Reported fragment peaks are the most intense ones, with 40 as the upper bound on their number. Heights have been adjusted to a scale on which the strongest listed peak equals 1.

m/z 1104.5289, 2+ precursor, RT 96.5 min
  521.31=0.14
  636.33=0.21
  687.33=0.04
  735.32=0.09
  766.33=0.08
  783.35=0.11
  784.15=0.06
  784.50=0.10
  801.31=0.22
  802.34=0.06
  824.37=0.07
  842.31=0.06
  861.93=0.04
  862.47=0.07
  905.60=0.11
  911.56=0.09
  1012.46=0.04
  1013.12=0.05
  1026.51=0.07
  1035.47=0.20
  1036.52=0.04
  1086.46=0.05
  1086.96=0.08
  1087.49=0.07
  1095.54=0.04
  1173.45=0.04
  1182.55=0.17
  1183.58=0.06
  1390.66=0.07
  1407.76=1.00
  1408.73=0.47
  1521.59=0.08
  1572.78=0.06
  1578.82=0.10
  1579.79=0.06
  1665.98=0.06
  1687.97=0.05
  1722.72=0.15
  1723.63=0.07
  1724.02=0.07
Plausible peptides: none found
Observed mass: 2207.043 Da

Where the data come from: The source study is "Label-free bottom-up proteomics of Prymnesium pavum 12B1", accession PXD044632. Sample origin: Prymnesium parvum. Sample conditions: strain: 12B1; material: lyophilized cell pellet; extract: tryptic peptides (urea/SDS lysate). The proteins were cleaved with trypsin. How were the spectra acquired? On Orbitrap Fusion, using CID. Fragment masses are of low resolution, good to about 0.5 m/z.